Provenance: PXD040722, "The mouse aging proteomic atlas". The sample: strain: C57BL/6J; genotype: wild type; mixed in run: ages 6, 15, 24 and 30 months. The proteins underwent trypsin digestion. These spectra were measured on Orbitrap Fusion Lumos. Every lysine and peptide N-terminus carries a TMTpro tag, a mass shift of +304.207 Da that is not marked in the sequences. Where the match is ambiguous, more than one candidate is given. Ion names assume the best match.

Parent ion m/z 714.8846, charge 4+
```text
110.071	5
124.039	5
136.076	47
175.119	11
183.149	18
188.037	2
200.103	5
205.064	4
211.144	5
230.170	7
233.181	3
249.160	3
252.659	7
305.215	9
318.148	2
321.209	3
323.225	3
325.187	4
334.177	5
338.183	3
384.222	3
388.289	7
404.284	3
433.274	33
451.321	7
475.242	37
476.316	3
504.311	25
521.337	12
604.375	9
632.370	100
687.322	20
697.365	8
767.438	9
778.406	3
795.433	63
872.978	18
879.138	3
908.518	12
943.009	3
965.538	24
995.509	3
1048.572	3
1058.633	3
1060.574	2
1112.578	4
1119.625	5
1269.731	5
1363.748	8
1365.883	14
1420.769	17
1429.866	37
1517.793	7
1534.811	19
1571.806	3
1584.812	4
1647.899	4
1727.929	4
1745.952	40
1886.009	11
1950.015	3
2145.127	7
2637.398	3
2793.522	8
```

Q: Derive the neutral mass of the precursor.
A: 2855.509 Da, where the mass equals 4 times (m/z − 1.00728).

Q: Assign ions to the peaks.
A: 632.370 b_3; 795.433 b_4; 136.076 immonium Y; 475.242 y_3; 433.274 b_1; 504.311 b_2; 965.538 b_6; 687.322 y_5; 1534.811 y_10; 183.149 int. PI-28; 872.978 y_12(2+); 1420.769 y_9; 908.518 b_5; 175.119 y_1; 767.438 a_4; 305.215 tag ion; 604.375 a_3; 1363.748 y_8; 1517.793 y_10-17; 211.144 int. PI; 334.177 int. YLG; 1119.625 y_6; 200.103 int. AQ; 110.071 immonium H; 1112.578 b_7; 205.064 int. GM[Oxidation]; 1727.929 y_12-17; 1647.899 y_11; 325.187 int. PIN; 1048.572 b_7-64; 338.183 y_2; 476.316 a_2; 778.406 b_4-17; 318.148 int. LGM[Oxidation]

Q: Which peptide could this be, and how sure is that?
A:
  QAQYLGM[Oxidation]PINGPFKPDHYR: 0.99

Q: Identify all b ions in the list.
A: b1, b2, b3, b4, b5, b6 and b7.

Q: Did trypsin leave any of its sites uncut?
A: None were missed.

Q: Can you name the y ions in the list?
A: y1, y2, y3, y5, y6, y8, y9, y10, y11 and y12.